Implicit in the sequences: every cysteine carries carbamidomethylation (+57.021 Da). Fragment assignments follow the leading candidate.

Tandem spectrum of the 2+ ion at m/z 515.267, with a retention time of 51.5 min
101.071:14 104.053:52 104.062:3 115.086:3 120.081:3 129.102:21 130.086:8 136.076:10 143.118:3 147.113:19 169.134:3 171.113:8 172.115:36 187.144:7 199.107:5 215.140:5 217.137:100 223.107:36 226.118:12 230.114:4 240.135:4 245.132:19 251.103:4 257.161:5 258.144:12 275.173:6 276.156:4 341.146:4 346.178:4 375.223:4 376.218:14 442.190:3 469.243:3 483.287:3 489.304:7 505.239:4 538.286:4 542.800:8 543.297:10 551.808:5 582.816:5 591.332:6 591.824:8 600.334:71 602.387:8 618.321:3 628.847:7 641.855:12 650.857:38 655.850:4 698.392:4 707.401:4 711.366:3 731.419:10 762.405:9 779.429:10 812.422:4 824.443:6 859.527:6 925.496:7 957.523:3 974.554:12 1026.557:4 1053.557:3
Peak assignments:
* 101.07 = immonium Q
* 129.10 = y(1)-H2O
* 130.09 = y(1)-NH3
* 136.08 = immonium Y
* 147.11 = y(1)
* 223.11 = a(2)
* 251.10 = b(2)
* 258.14 = y(2)-H2O
* 276.16 = y(2)
* 375.22 = y(3)
* 538.29 = y(4)
* 762.41 = y(6)-NH3
* 779.43 = y(6)
What it could be:
1) SYQLYVEK (secure, 99%)
Chemical formula: C48H72N10O15 | Precursor neutral mass: 1028.519 Da
Probably co-isolated: MITPQDKELLTQK, charge 3, m/z 515.62; its peaks: b(2) 245.13, y(2) 275.17, b(3) 346.18, y(3) 376.22, y(4) 489.30, y(5) 602.39, y(7) 859.53, y(8) 974.55

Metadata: The proteins underwent trypsin digestion. MS/MS on Orbitrap Exploris 480, fragmentation by HCD.